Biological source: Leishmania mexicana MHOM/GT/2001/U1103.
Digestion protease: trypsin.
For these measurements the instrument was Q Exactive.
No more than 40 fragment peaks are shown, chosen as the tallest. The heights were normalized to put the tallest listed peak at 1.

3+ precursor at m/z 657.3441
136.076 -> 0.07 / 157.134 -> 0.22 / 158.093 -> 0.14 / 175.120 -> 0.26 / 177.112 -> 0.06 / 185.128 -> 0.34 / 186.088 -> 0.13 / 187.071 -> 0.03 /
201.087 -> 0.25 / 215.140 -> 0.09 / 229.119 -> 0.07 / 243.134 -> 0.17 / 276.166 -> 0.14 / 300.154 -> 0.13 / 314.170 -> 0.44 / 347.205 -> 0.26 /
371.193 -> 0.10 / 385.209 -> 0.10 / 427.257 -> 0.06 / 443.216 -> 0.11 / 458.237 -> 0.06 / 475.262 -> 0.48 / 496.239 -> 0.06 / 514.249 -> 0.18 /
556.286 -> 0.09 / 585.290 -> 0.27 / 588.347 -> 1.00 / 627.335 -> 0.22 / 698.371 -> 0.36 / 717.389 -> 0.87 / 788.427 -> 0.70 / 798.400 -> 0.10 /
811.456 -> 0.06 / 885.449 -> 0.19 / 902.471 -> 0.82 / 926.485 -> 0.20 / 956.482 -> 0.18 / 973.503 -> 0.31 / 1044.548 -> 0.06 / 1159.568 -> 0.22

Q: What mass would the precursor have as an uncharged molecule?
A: Applying (m/z − 1.00728) × 3 yields 1969.010 Da.

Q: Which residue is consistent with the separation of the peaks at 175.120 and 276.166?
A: The gap comes to 101.046. The residue that fits is threonine (T), residue mass 101.048.

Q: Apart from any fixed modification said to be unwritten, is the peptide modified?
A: No, nothing to report.

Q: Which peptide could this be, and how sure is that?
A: IAELEAALDAANAELQATR
Probability correct: 99%

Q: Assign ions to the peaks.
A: 157.134 -> a2 | 158.093 -> y1-NH3 | 175.120 -> y1 | 185.128 -> b2 | 186.088 -> internal AN | 187.071 -> internal DA | 201.087 -> internal AE | 215.140 -> internal EL-CO | 229.119 -> internal LD | 243.134 -> internal EL | 276.166 -> y2 | 300.154 -> internal ALD | 314.170 -> b3 | 347.205 -> y3 | 371.193 -> internal ELQ | 385.209 -> internal LEAA | 427.257 -> b4 | 443.216 -> internal AELE | 458.237 -> y4-NH3 | 475.262 -> y4 | 588.347 -> y5 | 627.335 -> b6 | 698.371 -> b7 | 717.389 -> y6 | 788.427 -> y7 | 811.456 -> b8 | 885.449 -> y8-NH3 | 902.471 -> y8 | 926.485 -> b9 | 956.482 -> y9-NH3 | 973.503 -> y9 | 1044.548 -> y10 | 1159.568 -> y11